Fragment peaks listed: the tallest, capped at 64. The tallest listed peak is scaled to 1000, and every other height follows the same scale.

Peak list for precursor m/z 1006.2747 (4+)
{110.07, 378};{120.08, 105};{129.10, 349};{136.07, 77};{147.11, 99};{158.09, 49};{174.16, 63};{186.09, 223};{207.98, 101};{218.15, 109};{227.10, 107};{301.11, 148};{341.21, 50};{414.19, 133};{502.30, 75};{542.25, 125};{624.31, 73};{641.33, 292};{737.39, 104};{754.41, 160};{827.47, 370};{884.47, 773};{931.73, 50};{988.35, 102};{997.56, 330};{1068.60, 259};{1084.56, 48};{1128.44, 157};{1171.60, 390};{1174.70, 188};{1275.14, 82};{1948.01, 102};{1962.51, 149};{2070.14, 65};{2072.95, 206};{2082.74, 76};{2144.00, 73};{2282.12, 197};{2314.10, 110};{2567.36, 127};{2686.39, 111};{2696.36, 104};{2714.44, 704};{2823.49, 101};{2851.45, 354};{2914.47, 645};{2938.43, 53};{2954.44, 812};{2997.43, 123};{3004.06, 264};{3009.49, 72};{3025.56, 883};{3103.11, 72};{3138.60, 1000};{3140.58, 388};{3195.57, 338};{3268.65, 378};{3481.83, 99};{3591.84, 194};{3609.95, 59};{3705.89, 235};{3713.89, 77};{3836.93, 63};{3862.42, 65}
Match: NADLQVLKPEPELVYEDLRGSVTFHCALGPEVANVAK
Confidence in the match: 90%
Assigned peaks:
m/z 120.08: immonium F
m/z 129.10: y1-18
m/z 136.07: immonium Y
m/z 147.11: y1
m/z 158.09: a2
m/z 186.09: b2
m/z 218.15: y2
m/z 301.11: b3
m/z 414.19: b4
m/z 502.30: y5
m/z 542.25: b5
m/z 624.31: b6-17
m/z 641.33: b6
m/z 737.39: b7-17
m/z 754.41: b7
m/z 827.47: y8
m/z 884.47: y9
m/z 997.56: y10
m/z 1068.60: y11
m/z 1171.60: y12
m/z 2567.36: b23
m/z 2686.39: a24
m/z 2696.36: b24-18
m/z 2714.44: b24
m/z 2851.45: b25
m/z 2914.47: y27
m/z 2954.44: b26
m/z 3025.56: b27
m/z 3138.60: b28
m/z 3140.58: y29
m/z 3195.57: b29
m/z 3268.65: y30
m/z 3591.84: b33
m/z 3705.89: b34
m/z 3836.93: y35

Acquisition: Proteolysis: trypsin. These spectra were measured on Q Exactive.